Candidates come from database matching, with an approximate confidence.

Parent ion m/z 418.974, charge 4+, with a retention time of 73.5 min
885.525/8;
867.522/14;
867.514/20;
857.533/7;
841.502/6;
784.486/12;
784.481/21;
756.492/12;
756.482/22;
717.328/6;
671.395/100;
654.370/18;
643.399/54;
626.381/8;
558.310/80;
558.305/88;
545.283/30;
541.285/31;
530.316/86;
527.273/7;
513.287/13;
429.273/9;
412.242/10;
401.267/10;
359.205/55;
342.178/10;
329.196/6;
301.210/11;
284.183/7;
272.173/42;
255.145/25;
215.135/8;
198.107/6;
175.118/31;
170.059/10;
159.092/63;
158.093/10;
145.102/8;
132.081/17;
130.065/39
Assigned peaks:
* 175.118 = y1
* 272.173 = y2
* 359.205 = y3
* 545.283 = y4
* 717.328 = y6
* 558.305 = y10²⁺
* 301.210 = b1
* 429.273 = b2
* 215.135 = b2²⁺
* 558.310 = b3
* 671.395 = b4
* 784.481 = b5
* 885.525 = b6
* 158.093 = y1-NH3
* 255.145 = y2-NH3
* 342.178 = y3-NH3
* 527.273 = y4-H2O
* 412.242 = b2-NH3
* 541.285 = b3-NH3
* 654.370 = b4-NH3
* 867.514 = b6-H2O
* 401.267 = a2
* 530.316 = a3
* 643.399 = a4
* 756.482 = a5
* 857.533 = a6
* 159.092 = imm(W)
Rank 1: (+144.10)-RQELITAGDWSPR - 99%
Chemical formula: C70[13C]3H117N22[15N]O22
Matched intensity: 84%
Bonds covered: 11 of 12
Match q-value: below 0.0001
Measured neutral mass: 1671.867 Da
Stretches of unproven order: G8-D9

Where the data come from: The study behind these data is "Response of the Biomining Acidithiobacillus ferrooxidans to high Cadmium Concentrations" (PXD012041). The biological material was derived from Acidithiobacillus ferrooxidans ATCC 53993. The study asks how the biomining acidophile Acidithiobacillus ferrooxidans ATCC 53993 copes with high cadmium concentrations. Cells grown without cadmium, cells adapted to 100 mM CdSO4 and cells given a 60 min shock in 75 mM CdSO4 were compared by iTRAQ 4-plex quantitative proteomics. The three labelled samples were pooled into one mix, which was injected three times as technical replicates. Sample conditions: strain: ATCC 53993; material: cells; itraq mix: control (114), adapted to 100 mM CdSO4 (115), 60 min shock in 75 mM CdSO4 (116). The proteins had been digested by trypsin. Recorded on TripleTOF 5600.